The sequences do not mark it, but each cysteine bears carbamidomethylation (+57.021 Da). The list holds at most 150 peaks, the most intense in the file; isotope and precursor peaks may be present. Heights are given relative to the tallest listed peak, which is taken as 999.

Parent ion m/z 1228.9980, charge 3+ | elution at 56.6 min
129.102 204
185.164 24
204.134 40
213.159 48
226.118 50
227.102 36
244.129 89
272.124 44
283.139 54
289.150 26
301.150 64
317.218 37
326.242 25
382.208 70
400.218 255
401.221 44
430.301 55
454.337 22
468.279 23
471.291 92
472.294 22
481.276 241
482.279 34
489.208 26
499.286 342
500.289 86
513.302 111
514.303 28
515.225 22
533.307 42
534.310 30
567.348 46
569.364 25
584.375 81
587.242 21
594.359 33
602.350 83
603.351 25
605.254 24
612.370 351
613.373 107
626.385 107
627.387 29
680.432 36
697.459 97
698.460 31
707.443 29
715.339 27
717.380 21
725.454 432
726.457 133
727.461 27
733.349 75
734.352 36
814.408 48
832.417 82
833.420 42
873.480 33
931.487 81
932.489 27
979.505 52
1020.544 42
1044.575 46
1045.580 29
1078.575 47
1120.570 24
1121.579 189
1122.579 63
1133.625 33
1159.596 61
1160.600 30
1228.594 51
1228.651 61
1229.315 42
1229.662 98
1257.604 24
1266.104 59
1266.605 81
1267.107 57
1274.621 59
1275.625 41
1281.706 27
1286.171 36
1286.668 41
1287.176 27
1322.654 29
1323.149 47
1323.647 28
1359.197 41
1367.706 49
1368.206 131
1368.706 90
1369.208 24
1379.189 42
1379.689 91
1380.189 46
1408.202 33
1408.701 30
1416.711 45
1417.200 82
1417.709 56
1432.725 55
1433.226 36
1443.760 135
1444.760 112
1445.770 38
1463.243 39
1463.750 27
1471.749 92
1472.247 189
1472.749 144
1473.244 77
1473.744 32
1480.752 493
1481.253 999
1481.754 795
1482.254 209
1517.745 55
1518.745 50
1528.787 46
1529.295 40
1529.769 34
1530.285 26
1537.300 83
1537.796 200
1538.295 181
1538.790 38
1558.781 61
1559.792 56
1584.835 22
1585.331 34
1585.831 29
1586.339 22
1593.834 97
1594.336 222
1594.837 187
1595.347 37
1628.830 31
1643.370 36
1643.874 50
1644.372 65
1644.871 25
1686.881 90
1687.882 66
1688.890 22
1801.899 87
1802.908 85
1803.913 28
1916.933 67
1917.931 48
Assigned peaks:
129.102  a2
185.164  int(VL-CO)
204.134  y2
213.159  int(VL)
227.102  int(PE)
244.129  a3
272.124  b3
301.150  int(GDK)
317.218  y3
326.242  int(VLL)
382.208  b4-H2O
400.218  b4
401.221  b4 M+1
430.301  y4
454.337  int(KVLL)
471.291  a5
472.294  a5 M+1
481.276  b5-H2O
482.279  b5-H2O M+1
499.286  b5
500.289  b5 M+1
584.375  a6
594.359  b6-H2O
602.350  y6
603.351  y6 M+1
605.254  int(PEYGGT)
612.370  b6
613.373  b6 M+1
697.459  a7
698.460  a7 M+1
707.443  b7-H2O
717.380  y7
725.454  b7
726.457  b7 M+1
727.461  b7 M+2
873.480  y8
1020.544  y9
1133.625  y10
1286.171  y23++
1286.668  y23++ M+1
1287.176  y23++ M+2
1359.197  y24-NH3++
1367.706  y24++
1368.206  y24++ M+1
1368.706  y24++ M+2
1369.208  y24++ M+3
1443.760  y12
1444.760  y12 M+1
1445.770  y12 M+2
1471.749  y26-H2O++
1472.247  y26-NH3++
1472.749  y26-NH3++ M+1
1473.244  y26-NH3++ M+2
1473.744  y26-NH3++ M+3
1480.752  y26++
1481.253  y26++ M+1
1481.754  y26++ M+2
1482.254  y26++ M+3
1528.787  y27-NH3++
1529.295  y27-NH3++ M+1
1537.300  y27++
1537.796  y27++ M+1
1538.295  y27++ M+2
1538.790  y27++ M+3
1558.781  y13
1559.792  y13 M+1
1584.835  y28-H2O++
1585.331  y28-H2O++ M+1
1585.831  y28-H2O++ M+2
1586.339  y28-H2O++ M+3
1593.834  y28++
1594.336  y28++ M+1
1594.837  y28++ M+2
1595.347  y28++ M+3
1643.370  y29++
1643.874  y29++ M+1
1644.372  y29++ M+2
1644.871  y29++ M+3
1686.881  y14
1687.882  y14 M+1
1688.890  y14 M+2
1801.899  y15
1802.908  y15 M+1
1803.913  y15 M+2
1916.933  y16
1917.931  y16 M+1
Match: VGDKVLLPEYGGTKVVLDDKDYFLFRDGDILGK, 0.99
Mods: none | Molecular formula: C170H266N40O51 | Precursor error: +7.4 ppm | Source protein: 10 kDa heat shock protein, mitochondrial (HSPE1, P61604) | Residues: 67-99 | Organism: Homo sapiens | Measured neutral mass: 3683.972 Da | Stretches of unproven order: V1-D3, P8-E9, G11-L17, Y22-F23, G28-D29, G32-K33

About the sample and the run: The analysed material came from Homo sapiens. Sample conditions: clinical group: histologically normal; time: fetal; material: heart; extract: basic reversed-phase peptide fractionation; method: basic reversed-phase fractionation, LTQ Orbitrap Elite; fraction: 26. Protein cleavage by trypsin. Fragmentation mode: HCD.